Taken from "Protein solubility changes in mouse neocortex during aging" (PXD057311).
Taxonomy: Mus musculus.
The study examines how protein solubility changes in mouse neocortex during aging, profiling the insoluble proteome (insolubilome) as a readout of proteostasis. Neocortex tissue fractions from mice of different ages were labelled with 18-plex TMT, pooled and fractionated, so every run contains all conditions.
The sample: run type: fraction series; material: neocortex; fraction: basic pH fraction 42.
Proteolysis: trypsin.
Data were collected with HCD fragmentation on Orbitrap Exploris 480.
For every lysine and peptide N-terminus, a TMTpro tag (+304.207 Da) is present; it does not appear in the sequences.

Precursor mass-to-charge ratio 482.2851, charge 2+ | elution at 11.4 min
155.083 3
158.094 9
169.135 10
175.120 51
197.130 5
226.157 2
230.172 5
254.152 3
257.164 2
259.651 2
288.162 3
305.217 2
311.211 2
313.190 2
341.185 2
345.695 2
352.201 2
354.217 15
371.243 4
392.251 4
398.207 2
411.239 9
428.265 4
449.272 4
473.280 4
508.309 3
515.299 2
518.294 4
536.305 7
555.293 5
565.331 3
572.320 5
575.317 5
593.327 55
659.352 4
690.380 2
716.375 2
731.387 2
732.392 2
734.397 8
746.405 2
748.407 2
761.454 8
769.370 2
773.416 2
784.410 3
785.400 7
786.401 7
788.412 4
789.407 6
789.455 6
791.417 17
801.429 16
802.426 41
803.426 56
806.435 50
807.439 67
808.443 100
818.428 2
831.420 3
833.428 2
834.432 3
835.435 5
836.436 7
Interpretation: SGSGPVR
Certainty: confident
Calculated monoisotopic mass: 962.5470 Da | Mass error: +9.0 ppm | Cleavages seen: 6 of 6 | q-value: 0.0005 | Precursor neutral mass: 962.556 Da
Matched peaks: b4 at 593.33 | y1 at 175.12 | y3-NH3 at 354.22 | y4-NH3 at 411.24 | y1-NH3 at 158.09 | a6 at 761.45 | b3 at 536.31 | b6 at 789.46 | b4-H2O at 575.32 | y6-NH3 at 555.29 | y6 at 572.32 | y4 at 428.27 | y3 at 371.24 | prec-H2O²⁺ at 473.28 | b2 at 449.27 | b1 at 392.25 | b3-H2O at 518.29 | a3 at 508.31 | internal GPV at 254.15 | a4 at 565.33 | b5 at 690.38 | y2-NH3 at 257.16 | intact tag at 305.22 | y5 at 515.30 | internal SGPV at 341.19